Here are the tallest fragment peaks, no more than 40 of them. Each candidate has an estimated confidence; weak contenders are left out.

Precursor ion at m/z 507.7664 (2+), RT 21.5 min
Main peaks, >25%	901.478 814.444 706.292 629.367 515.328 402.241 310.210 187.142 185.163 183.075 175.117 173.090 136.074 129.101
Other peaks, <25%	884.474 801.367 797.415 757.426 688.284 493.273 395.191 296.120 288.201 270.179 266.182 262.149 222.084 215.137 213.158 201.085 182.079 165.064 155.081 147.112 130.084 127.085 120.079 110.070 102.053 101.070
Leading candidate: (ac)-ASGQNLNLR
Conf.: 0.99
Runners-up: none found
Elemental formula: C41H71N15O15
Theoretical neutral mass: 1013.5254 Da
Matched intensity: 47%
From protein: Protein-glutamine gamma-glutamyltransferase K (TGM1, P22735)
Residues: 200-208
Peaks accounted for:
814.444: y7
629.367: y5
183.075: b2-H2O
901.478: y8
173.090: a2
175.117: y1
515.328: y4
402.241: y3
757.426: y6
201.085: b2
797.415: y7-NH3
101.070: Q immonium
288.201: y2

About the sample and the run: Sample organism: Homo sapiens. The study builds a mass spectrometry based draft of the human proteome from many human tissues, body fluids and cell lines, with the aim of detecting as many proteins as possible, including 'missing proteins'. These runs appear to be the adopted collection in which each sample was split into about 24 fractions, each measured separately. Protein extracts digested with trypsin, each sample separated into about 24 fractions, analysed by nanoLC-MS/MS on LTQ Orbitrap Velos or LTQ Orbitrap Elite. Proteolytic enzyme: trypsin. Fragmentation technique: HCD.